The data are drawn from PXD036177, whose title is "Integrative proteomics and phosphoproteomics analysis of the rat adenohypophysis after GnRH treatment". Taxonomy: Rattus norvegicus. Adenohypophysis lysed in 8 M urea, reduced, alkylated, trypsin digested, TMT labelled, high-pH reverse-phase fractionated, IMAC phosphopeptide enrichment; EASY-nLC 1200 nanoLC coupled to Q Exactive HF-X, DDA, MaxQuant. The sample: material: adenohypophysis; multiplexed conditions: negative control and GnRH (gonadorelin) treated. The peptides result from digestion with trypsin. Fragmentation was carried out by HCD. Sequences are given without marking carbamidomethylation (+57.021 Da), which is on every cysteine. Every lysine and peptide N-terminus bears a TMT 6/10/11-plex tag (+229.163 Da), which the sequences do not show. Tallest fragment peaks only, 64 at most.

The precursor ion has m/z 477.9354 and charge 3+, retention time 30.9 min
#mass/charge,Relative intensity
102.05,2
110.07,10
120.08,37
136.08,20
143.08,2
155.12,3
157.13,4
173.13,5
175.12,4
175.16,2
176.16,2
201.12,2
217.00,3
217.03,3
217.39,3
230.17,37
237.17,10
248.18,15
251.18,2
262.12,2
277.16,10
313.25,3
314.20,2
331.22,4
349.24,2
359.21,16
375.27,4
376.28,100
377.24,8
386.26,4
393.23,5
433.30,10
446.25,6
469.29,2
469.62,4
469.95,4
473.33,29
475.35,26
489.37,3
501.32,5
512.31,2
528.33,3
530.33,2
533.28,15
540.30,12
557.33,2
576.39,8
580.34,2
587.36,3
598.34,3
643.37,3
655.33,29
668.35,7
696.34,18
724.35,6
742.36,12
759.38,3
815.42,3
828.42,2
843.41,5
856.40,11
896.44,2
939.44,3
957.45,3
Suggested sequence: FYDSNTVK
Match confidence: 0.99
PTMs: only the fixed ones
Molecular formula: C60[13C]8H104N12[15N]2O19
Theoretical neutral mass: 1430.7811 Da
Mass error: +2.3 ppm
Share of listed intensity explained: 56%
Bond coverage: 7 of 7
Protein match: Serine/threonine-protein kinase PAK 2 (Pak2, Q64303)
Location: 129-136
Protein's organism: Rattus norvegicus
Precursor neutral mass: 1430.784 Da
Fragment ions: [(120.08, "immonium F"), (136.08, "immonium Y"), (173.13, "int TV-CO"), (201.12, "int TV"), (230.17, "whole tag"), (349.24, "a1"), (376.28, "y1"), (377.24, "b1"), (475.35, "y2"), (512.31, "a2"), (540.30, "b2"), (576.39, "y3"), (655.33, "b3"), (724.35, "b4-H2O"), (742.36, "b4"), (856.40, "b5"), (939.44, "b6-H2O"), (957.45, "b6")]